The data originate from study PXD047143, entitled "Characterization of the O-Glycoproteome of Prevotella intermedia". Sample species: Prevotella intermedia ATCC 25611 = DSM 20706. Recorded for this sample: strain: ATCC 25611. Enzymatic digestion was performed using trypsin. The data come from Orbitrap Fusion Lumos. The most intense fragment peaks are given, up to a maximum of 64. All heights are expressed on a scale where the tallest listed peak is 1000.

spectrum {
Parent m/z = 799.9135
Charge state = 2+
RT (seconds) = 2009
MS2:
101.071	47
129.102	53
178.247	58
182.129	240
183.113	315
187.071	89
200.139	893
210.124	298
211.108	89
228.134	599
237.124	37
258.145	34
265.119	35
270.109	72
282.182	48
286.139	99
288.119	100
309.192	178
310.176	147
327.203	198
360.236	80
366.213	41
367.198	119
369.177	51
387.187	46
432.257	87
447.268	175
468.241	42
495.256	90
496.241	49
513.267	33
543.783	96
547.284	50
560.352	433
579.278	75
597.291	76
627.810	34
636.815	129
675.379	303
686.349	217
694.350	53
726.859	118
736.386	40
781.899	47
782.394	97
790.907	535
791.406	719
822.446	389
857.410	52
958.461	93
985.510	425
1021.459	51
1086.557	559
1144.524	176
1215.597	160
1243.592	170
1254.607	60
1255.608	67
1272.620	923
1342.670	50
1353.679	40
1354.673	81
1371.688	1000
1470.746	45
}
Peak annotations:
m/z 101.071: a1
m/z 129.102: y1-H2O
m/z 187.071: int(GE)
m/z 200.139: a2
m/z 210.124: b2-H2O
m/z 211.108: b2-NH3
m/z 228.134: b2
m/z 237.124: int(TY-CO)
m/z 258.145: int(LSG)
m/z 265.119: int(TY)
m/z 270.109: int(GET-H2O)
m/z 286.139: int(VGE)
m/z 288.119: int(GET)
m/z 309.192: b3-H2O
m/z 310.176: b3-NH3
m/z 327.203: b3
m/z 360.236: y3
m/z 366.213: b4-H2O
m/z 367.198: b4-NH3
m/z 387.187: int(VGET)
m/z 447.268: y4
m/z 495.256: b5-H2O
m/z 496.241: b5-NH3
m/z 513.267: b5
m/z 543.783: y9++
m/z 560.352: y5
m/z 597.291: b6-NH3
m/z 627.810: y11-H2O++
m/z 636.815: y11++
m/z 675.379: y6
m/z 686.349: y12++
m/z 726.859: b13++
m/z 790.907: prec-H2O++
m/z 791.406: prec-NH3++
m/z 822.446: y7
m/z 985.510: y8
m/z 1021.459: b9-H2O
m/z 1086.557: y9
m/z 1215.597: y10
m/z 1254.607: y11-H2O
m/z 1255.608: y11-H2O isotope
m/z 1272.620: y11
m/z 1353.679: y12-H2O
m/z 1354.673: y12-NH3
m/z 1371.688: y12
Peptide call: QVVGETYFDLSGRK, probability 0.99
Calculated monoisotopic mass: 1597.8100 Da
Error: +1.5 ppm
Intensity explained: 85%
Cleavages seen: 11 of 13
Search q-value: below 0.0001
Measured neutral mass: 1597.812 Da
Order not fixed by the main ion series: Q1-V2, G12-R13